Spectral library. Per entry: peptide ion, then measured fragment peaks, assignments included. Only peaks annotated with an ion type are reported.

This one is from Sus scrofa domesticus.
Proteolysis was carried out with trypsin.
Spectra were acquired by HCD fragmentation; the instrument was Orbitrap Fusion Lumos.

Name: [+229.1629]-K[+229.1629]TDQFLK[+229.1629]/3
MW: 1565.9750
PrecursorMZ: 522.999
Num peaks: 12
120.081 4 imm(F)
230.170 100 tag ion
376.276 56 y1
402.255 39 b3^2
466.284 11 b4^2
489.360 13 y2
539.818 7 b5^2
636.428 6 y3
747.461 4 y4-17
764.487 10 y4
803.504 5 b3
980.562 5 y6
Match confidence: near certain, 99%

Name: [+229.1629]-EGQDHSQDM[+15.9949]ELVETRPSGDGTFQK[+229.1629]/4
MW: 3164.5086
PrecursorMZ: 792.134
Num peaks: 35
110.071 32 imm(H)
120.081 5 imm(F)
216.098 3 int(SQ)
225.098 8 int(HS)
230.170 43 tag ion
253.093 3 int(DH)
331.218 5 a1
357.140 4 int(PSGD)
359.212 8 b1
376.275 18 y1
389.687 3 b5-18^2
398.693 22 b5^2
416.234 7 b2
433.203 12 b6-18^2
442.209 14 b6^2
487.307 4 y2-17
497.233 4 b7-18^2
504.334 11 y2
506.238 6 b7^2
516.297 9 a3
544.292 17 b3
554.746 9 b8-18^2
563.751 19 b8^2
651.402 7 y3
659.319 100 b4
711.880 13 y11^2
768.383 6 a5
776.400 5 y12^2
796.378 10 b5
809.471 18 y5
825.935 7 y13^2
882.477 6 y14^2
883.409 4 b6
946.997 3 y15^2
1165.602 12 y9
Match confidence: near certain, 99%

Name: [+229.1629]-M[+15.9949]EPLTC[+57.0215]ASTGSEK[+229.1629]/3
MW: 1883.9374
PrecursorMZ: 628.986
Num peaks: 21
133.043 15 imm(C(cam))
230.170 100 tag ion
376.275 60 y1
377.205 15 b1
442.250 27 b2-64
487.308 8 y2-18
505.318 26 y2
506.248 74 b2
539.302 11 b3-64
592.350 31 y3
603.300 17 b3
631.360 13 y4-18
649.370 46 y4
652.386 18 b4-64
688.390 8 a4
716.384 28 b4
750.418 14 y5
753.433 9 b5-64
799.422 22 b5-18
817.431 11 b5
837.450 15 y6
Match confidence: near certain, 99%